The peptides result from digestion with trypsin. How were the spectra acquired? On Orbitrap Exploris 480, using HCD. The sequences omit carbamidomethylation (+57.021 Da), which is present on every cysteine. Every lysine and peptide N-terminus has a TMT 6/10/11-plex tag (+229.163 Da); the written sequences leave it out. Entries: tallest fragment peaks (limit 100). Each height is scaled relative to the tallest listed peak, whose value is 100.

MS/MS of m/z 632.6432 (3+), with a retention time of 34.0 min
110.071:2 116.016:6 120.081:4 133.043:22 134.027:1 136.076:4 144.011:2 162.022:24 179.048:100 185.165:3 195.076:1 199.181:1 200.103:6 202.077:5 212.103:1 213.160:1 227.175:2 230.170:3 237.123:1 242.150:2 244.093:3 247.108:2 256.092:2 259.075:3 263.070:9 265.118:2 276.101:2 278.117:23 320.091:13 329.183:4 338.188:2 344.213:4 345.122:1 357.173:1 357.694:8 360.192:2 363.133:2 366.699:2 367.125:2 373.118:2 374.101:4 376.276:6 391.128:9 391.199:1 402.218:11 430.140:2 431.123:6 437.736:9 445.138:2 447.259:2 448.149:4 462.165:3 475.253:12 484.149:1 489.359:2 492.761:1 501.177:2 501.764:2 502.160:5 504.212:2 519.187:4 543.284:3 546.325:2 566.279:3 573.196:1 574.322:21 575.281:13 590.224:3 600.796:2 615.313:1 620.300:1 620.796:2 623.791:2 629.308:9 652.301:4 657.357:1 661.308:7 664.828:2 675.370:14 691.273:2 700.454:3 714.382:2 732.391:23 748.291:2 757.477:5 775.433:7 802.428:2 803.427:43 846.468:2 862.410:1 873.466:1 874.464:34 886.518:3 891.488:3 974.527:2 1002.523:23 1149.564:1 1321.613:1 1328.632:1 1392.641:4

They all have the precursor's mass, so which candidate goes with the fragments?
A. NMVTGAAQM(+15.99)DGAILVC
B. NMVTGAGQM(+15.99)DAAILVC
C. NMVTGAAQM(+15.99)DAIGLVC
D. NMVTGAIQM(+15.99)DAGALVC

A, that is, NMVTGAAQM(+15.99)DGAILVC.

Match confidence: almost certain
Identified fragments: imm. C(cam) = 133.043; y1 = 179.048; internal-LV-CO = 185.165; internal-IL-CO = 199.181; internal-AQ = 200.103; internal-LV = 213.160; internal-IL = 227.175; tag ion = 230.170; internal-GAI = 242.150; internal-DGA = 244.093; internal-M(+15.99)D = 263.070; internal-QM(+15.99) = 276.101; y2 = 278.117; internal-M(+15.99)DG = 320.091; internal-VTGA = 329.183; b1 = 344.213; internal-QM(+15.99)D = 391.128; y3 = 391.199; a2 = 447.259; internal-QM(+15.99)DG = 448.149; internal-AQM(+15.99)D = 462.165; b2 = 475.253; a3 = 546.325; b3 = 574.322; b4-H2O = 657.357; b4 = 675.370; b5-H2O = 714.382; b5 = 732.391; a6 = 775.433; b6 = 803.427; a7 = 846.468; b7 = 874.464; a8 = 974.527; b8 = 1002.523; b9 = 1149.564; b11 = 1321.613; b12 = 1392.641